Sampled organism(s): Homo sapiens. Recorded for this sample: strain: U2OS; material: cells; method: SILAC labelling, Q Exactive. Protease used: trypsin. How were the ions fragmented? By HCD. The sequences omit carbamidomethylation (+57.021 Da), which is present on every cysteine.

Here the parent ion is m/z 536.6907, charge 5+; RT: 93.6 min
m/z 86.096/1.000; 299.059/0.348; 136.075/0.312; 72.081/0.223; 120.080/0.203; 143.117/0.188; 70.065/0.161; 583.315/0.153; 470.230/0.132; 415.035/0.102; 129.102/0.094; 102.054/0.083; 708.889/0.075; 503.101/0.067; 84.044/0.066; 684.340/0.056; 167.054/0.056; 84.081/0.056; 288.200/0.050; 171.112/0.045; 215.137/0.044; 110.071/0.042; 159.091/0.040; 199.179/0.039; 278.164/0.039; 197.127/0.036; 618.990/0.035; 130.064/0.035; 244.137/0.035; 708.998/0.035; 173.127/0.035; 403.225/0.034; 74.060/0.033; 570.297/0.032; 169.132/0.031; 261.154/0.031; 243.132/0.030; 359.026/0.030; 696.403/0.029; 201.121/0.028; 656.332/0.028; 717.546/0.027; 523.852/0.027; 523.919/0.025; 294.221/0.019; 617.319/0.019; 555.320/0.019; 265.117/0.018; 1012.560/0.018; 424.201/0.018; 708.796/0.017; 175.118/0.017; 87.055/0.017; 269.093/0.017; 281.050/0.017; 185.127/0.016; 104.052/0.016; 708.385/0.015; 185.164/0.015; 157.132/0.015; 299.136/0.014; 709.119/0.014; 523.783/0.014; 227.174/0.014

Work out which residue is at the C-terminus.
K (lysine).

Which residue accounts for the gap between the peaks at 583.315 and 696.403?
They sit 113.088 apart, and that matches leucine or isoleucine (L/I) (residue mass 113.084).

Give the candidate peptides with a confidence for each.
- SRPELLEYYIKVILDYNTAHNK - confident

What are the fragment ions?
70.065 [immonium P]; 72.081 [immonium V]; 74.060 [y1^2]; 84.044 [immonium E-H2O]; 84.081 [immonium K-NH3]; 86.096 [immonium L/I]; 87.055 [immonium N]; 102.054 [immonium E]; 110.071 [immonium H]; 129.102 [y1-H2O]; 136.075 [immonium Y]; 199.179 [internal-LL-CO]; 215.137 [internal-EL-CO]; 227.174 [internal-LL]; 243.132 [internal-EL]; 244.137 [b2]; 261.154 [y2]; 424.201 [y7^2]; 470.230 [b4]; 555.320 [a5]; 570.297 [y5]; 583.315 [b5]; 618.990 [y15^3]; 684.340 [y6]; 696.403 [b6]; 708.385 [y12^2]

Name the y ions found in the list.
y1, y2, y5, y6, y7, y12 and y15.

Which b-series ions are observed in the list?
b2, b4, b5 and b6.